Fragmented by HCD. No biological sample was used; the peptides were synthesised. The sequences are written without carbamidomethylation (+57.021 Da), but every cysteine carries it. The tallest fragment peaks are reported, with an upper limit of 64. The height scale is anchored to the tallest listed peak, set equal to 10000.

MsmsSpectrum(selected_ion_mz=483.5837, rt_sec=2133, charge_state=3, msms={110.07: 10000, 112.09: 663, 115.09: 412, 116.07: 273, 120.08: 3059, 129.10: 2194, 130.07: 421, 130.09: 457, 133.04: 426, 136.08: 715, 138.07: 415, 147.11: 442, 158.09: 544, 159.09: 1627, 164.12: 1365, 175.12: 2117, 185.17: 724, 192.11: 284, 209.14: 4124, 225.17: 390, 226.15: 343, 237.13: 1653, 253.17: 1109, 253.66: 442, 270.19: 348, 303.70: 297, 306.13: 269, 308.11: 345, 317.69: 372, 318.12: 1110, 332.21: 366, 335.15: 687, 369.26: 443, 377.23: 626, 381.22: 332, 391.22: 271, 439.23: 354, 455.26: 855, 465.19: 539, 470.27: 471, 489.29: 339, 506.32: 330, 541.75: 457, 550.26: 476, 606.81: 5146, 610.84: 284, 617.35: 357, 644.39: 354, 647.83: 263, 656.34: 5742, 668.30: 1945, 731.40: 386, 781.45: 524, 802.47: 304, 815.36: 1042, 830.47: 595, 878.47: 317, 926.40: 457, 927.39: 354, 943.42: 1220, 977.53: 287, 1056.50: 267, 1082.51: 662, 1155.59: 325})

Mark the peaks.
175.12 y1 +R, 335.15 y2 +C, 668.30 y4 +WF, 815.36 y5 +F, 943.42 y6 +Q, 550.26 y7^2+ +R, 606.81 y8^2+ +L, 656.34 y9^2+ +V, 237.13 b2 +HV, 506.32 b4 +LR, 253.66 b4^2+, 317.69 b5^2+ +Q, 781.45 b6 +F, 391.22 b6^2+, 158.09 y1-17, 318.12 y2-17, 465.19 y3-17, 926.40 y6-17, 1082.51 y7-17, 541.75 y7-17^2+, 647.83 y9-17^2+, 332.21 b3-18, 489.29 b4-17, 617.35 b5-17, 209.14 a2, 270.19 int. LR, 308.11 int. FC, 110.07 immonium H, 112.09 immonium R-17, 120.08 immonium F, 133.04 immonium C(cam), 159.09 immonium W

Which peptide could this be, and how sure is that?
1. HVLRQFWFCR (prob. 0.99)

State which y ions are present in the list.
y1, y2, y4, y5, y6, y7, y8 and y9.

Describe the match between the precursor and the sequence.
Computed m/z 483.5838, giving -0.2 ppm error.